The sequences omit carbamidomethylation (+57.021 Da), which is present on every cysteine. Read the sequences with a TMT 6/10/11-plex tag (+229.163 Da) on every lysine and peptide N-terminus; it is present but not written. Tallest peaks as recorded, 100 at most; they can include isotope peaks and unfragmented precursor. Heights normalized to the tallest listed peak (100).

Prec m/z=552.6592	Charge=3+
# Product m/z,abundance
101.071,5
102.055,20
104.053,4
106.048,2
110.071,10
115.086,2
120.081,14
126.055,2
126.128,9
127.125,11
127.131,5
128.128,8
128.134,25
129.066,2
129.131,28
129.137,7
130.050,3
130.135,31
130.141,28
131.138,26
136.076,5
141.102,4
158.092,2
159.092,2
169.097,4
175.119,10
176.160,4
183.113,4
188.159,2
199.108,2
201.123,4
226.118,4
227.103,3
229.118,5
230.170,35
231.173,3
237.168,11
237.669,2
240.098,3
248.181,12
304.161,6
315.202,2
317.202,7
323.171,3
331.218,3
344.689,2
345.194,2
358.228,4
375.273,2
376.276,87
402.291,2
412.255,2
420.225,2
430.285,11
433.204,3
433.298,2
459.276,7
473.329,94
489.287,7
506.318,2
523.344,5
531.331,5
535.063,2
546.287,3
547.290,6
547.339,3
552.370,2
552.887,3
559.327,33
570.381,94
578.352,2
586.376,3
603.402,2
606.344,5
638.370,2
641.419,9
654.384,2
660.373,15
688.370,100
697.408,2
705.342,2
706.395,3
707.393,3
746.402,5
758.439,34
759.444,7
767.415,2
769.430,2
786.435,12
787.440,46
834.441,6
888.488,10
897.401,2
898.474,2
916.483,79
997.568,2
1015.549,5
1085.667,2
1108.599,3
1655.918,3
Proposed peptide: SIEEVEVAPPK 99%
Mods: only the fixed ones
Theoretical neutral mass: 1654.9547 Da
Error: +0.6 ppm
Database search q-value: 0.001
Specificity: one end was not made by the enzyme
Assignments:
  102.055 E immonium
  126.128 reporter ion
  127.125 reporter ion
  127.131 reporter ion
  128.128 reporter ion
  128.134 reporter ion
  129.131 reporter ion
  129.137 reporter ion
  130.135 reporter ion
  130.141 reporter ion
  131.138 reporter ion
  141.102 AP-CO internal
  169.097 AP internal
  201.123 EV-CO internal
  229.118 EV internal
  230.170 cleaved tag
  231.173 cleaved tag isotope
  237.168 y2++
  237.669 y2++ isotope
  317.202 b1
  376.276 y1
  402.291 a2
  430.285 b2
  473.329 y2
  531.331 a3
  552.370 y3-H2O
  559.327 b3
  570.381 y3
  641.419 y4
  660.373 a4
  688.370 b4
  759.444 a5
  769.430 b5-H2O
  787.440 b5
  888.488 a6
  898.474 b6-H2O
  916.483 b6
  1015.549 b7

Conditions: Organism: Homo sapiens. enzyme=trypsin. Recorded on Q Exactive HF-X. Where isotope peaks gave a fragment's charge, it was converted to its singly charged m/z.